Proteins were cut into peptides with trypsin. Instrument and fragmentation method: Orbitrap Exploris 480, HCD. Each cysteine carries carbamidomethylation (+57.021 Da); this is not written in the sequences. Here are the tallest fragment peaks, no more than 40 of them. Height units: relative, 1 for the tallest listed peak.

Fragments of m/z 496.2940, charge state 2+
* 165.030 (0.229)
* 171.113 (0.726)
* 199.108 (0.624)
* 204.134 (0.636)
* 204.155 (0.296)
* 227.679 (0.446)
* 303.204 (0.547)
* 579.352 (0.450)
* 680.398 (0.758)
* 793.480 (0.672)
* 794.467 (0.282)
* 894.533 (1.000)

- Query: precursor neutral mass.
  It is 990.573 Da, since (m/z − 1.00728) × 2 gives that value.

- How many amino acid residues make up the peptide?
  It contains 9 residues.

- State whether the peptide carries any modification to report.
  No.

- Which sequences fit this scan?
  1. PTLTLYVGK	99%

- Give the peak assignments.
  - y2, 204.13
- y3, 303.20
- y5, 579.35
- y6, 680.40
- y7, 793.48
- y8, 894.53
- b2, 199.11
- a2, 171.11